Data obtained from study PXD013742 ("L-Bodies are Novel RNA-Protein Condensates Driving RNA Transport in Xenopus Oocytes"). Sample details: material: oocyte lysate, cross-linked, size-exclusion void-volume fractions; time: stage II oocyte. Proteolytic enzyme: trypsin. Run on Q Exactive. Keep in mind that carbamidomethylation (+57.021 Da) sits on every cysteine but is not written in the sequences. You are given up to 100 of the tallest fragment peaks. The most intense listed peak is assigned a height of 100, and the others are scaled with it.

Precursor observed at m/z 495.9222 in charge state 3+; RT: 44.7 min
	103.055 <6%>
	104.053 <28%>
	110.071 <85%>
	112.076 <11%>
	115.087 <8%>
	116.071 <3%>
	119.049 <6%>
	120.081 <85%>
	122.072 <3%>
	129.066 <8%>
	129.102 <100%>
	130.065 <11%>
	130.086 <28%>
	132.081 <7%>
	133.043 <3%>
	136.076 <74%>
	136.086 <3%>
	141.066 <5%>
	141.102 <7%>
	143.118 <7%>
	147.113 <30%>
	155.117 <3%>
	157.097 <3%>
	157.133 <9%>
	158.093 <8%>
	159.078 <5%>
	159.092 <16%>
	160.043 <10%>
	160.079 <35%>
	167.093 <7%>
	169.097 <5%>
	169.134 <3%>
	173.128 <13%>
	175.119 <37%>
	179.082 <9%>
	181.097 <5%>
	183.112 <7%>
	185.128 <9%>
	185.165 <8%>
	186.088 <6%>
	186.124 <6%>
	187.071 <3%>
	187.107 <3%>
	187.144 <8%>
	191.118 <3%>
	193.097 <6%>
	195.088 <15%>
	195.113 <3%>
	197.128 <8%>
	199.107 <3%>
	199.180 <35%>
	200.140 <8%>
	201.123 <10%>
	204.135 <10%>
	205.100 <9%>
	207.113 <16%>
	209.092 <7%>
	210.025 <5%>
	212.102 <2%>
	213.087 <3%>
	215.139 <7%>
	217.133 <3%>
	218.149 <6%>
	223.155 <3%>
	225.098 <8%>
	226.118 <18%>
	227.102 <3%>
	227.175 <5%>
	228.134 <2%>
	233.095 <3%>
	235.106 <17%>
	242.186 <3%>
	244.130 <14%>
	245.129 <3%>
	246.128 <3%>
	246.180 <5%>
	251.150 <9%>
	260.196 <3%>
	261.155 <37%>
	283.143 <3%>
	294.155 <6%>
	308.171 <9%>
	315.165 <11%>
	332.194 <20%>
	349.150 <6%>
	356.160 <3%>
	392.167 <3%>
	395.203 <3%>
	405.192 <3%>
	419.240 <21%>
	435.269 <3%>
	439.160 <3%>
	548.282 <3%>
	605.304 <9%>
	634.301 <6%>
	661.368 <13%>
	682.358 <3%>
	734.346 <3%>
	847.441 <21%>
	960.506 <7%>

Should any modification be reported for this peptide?
No.

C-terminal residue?
Lysine [K].

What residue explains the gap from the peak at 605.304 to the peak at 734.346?
The residue matching the gap of 129.042 is glutamate (E), residue mass 129.043.

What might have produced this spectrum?
  MTVGHLIECLQGK [99%]

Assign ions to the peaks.
y1 +K = 147.113, y2 +G = 204.135, y3 +Q = 332.194, y5 +CL = 605.304, y6 +E = 734.346, y7 +I = 847.441, y8 +L = 960.506, b2 +MT = 233.095, y1-H2O = 129.102, y1-NH3 = 130.086, y2-H2O = 186.124, y2-NH3 = 187.107, y3-NH3 = 315.165, a2 = 205.100, internal VGH = 294.155, internal GHL = 308.171, internal TVGH = 395.203, immonium M = 104.053, immonium H = 110.071, immonium C(cam) = 133.043

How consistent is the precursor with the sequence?
Calculation gives m/z 495.9233, hence an error of -2.1 ppm.